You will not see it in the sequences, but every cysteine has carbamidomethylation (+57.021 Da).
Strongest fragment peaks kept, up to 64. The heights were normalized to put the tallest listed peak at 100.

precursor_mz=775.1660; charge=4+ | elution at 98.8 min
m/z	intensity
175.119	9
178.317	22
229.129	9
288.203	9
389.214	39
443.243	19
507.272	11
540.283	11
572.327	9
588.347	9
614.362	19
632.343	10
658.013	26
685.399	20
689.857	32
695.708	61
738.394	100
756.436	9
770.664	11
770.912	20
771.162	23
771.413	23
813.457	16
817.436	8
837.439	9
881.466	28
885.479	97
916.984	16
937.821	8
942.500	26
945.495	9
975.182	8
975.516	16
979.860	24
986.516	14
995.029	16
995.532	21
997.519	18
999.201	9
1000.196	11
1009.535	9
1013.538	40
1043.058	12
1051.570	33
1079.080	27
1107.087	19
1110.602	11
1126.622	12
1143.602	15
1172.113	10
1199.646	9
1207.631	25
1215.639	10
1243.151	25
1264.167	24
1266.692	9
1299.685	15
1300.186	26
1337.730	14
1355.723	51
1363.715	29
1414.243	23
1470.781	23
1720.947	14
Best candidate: SGQVKPAAGEHAIDAALQAGVLQPAEAQTLR (confident)
Modified residues: none | Molecular formula: C133H221N41O44 | Share of listed intensity explained: 93% | Cleavages seen: 22 of 30 | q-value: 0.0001 | Measured neutral mass: 3096.635 Da | Order not fixed by the main ion series: S1-G2, Q3-V4, A12-I13, A15-L17, P24-A25, A27-T29
Fragment assignments: 175.119 -> y1 | 288.203 -> y2 | 389.214 -> c4 | 443.243 -> y8++ | 507.272 -> y9++ | 540.283 -> c11++ | 572.327 -> z5 | 588.347 -> y5 | 614.362 -> c6 | 632.343 -> c13++ | 658.013 -> b21+++ | 685.399 -> c7 | 689.857 -> c14++ | 695.708 -> b22+++ | 738.394 -> b23+++ | 756.436 -> c8 | 770.664 -> precursor-H2O++++ | 770.912 -> precursor-NH3++++ | 771.162 -> precursor-NH3++++ iso1 | 771.413 -> precursor-NH3++++ iso2 | 813.457 -> c9 | 817.436 -> c17++ | 837.439 -> b26+++ | 881.466 -> c18++ | 885.479 -> y8 | 916.984 -> c19++ | 942.500 -> c10 | 945.495 -> c20++ | 975.182 -> b30+++ | 975.516 -> b30+++ iso1 | 979.860 -> z29+++ | 986.516 -> b21++ | 995.029 -> c21++ | 995.532 -> y9-H2O | 997.519 -> z9 | 1013.538 -> y9 | 1043.058 -> b22++ | 1051.570 -> c22++ | 1079.080 -> z21++ | 1107.087 -> b23++ | 1110.602 -> z10 | 1126.622 -> y10 | 1143.602 -> z22++ | 1172.113 -> z23++ | 1199.646 -> c25++ | 1207.631 -> z24++ | 1215.639 -> y24++ | 1243.151 -> z25++ | 1264.167 -> c26++ | 1266.692 -> z12 | 1299.685 -> y26++ | 1300.186 -> y26++ iso1 | 1337.730 -> z13 | 1355.723 -> z27++ | 1414.243 -> c29++ | 1470.781 -> c30++ | 1720.947 -> z17

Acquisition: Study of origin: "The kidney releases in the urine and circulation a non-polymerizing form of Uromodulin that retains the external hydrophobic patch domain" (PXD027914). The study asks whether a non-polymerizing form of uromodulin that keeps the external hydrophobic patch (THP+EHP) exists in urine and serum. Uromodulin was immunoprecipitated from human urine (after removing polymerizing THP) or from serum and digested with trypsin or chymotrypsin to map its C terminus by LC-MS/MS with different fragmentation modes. Sample conditions: organism: Homo sapiens; method: Orbitrap Fusion Lumos, trypsin digest, EThcD. The sample was digested using trypsin. Fragmentation by EThcD.